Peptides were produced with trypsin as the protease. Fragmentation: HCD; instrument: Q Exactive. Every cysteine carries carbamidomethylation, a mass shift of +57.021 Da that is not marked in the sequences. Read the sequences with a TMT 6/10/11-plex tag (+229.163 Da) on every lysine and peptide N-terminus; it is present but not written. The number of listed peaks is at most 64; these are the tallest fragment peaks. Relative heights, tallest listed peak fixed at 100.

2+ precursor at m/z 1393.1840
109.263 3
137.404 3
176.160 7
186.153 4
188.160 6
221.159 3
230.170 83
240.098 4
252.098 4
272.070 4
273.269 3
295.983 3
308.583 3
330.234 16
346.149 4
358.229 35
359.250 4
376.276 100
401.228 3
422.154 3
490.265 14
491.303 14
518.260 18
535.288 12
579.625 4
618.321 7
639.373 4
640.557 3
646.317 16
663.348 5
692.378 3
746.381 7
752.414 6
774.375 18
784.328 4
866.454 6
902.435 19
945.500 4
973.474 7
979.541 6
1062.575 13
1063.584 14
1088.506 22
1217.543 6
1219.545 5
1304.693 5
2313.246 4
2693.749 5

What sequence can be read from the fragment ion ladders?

The precursor has m/z 1393.1840 and charge 2+, which gives a neutral mass of 2784.353 Da.

y ladder as read from the C-terminus, with water plus a proton (19.018) as the base:
y1 376.276: +357.258 = K(+229.16)
y2 491.303: +115.027 = D
y4 752.414: +261.111 = a gap consistent with F + N
y5 866.454: +114.040 = N
y6 979.541: +113.087 = L/I
End of the y ladder to MH+: 1805.82 = unidentified residues

Beginning at a proton (1.007), read the b ions from the N-terminus:
b1 358.229: +357.222 = Q with the terminal +229.16
b2 518.260: +160.031 = C(+57.02)
b3 646.317: +128.057 = Q
b4 774.375: +128.058 = Q
b5 902.435: +128.060 = Q
b6 973.474: +71.039 = A
b7 1088.506: +115.032 = D
b8 1217.543: +129.037 = E

Joining the ladders at b 1217.543 and y 979.541: 589.28 = unidentified residues

These singly charged ions give only part of the sequence: QCQQQADE[589.28 Da]LN[261.111 Da]DK. Any L could be I.

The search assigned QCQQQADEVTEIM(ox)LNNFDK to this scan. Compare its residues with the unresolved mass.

The gap of 589.28 is VTEIM(ox), calculated 589.278.
The gap of 261.111 is NF, calculated 261.111.
Total: 2784.346 Da calculated, 2784.353 Da from the precursor.

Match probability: 0.99
Peaks accounted for: 376.276: y1 | 230.170: cleaved tag | 358.229: b1 | 1088.506: b7 | 902.435: b5 | 774.375: b4 | 518.260: b2 | 330.234: a1 | 646.317: b3 | 1063.584: y7-CH4SO 13C | 490.265: a2 | 491.303: y2 | 1062.575: y7-CH4SO | 618.321: a3 | 746.381: a4 | 973.474: b6 | 1217.543: b8 | 866.454: y5 | 979.541: y6 | 752.414: y4 | 359.250: y1-NH3